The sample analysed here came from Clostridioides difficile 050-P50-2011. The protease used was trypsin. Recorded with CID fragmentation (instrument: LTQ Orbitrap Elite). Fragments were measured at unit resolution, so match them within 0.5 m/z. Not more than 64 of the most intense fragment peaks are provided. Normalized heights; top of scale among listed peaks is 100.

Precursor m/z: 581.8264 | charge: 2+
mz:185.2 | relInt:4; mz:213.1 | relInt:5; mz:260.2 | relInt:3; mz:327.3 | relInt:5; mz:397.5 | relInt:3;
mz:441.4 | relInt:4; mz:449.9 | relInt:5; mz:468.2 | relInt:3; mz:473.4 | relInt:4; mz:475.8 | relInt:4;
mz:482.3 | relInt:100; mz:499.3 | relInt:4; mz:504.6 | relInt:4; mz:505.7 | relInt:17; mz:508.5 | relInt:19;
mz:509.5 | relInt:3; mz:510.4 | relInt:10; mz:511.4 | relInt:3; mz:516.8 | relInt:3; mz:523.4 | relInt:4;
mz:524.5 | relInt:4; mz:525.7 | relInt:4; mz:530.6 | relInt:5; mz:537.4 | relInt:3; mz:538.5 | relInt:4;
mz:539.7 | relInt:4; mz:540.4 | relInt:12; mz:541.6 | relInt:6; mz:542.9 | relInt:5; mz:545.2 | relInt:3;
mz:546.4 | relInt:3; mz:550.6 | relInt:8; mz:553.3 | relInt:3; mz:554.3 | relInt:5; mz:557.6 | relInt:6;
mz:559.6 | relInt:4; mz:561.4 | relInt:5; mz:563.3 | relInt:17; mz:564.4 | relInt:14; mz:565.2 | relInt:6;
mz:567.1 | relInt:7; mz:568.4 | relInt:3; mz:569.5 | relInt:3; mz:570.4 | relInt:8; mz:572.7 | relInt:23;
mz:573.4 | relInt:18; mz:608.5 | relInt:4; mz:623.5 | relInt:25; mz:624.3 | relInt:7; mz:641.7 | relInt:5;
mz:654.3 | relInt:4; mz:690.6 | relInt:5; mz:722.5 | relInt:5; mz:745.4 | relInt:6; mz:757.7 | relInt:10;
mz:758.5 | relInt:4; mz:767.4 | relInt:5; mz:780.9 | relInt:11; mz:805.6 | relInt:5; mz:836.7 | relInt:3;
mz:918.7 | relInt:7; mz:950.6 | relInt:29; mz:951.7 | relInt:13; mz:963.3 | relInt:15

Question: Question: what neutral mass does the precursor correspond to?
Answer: Applying (m/z − 1.00728) × 2 yields 1161.638 Da.

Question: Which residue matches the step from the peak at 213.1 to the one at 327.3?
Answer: The gap equals 114.2 and corresponds to asparagine (N), which has a residue mass of 114.0.

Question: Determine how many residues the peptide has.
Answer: Length: 10 residues.

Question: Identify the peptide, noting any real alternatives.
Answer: LVNNVIDFTK
ID confidence: secure, 99%

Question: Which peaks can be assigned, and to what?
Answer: 510.4 -> y4 | 623.5 -> y5 | 722.5 -> y6 | 836.7 -> y7 | 950.6 -> y8 | 213.1 -> b2 | 327.3 -> b3 | 441.4 -> b4 | 540.4 -> b5 | 523.4 -> b5-NH3 | 185.2 -> a2 | 572.7 -> precursor-H2O^2 | 511.4 -> y4 13C | 541.6 -> b5 13C | 624.3 -> y5 13C | 951.7 -> y8 13C

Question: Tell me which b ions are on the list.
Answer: b2, b3, b4 and b5.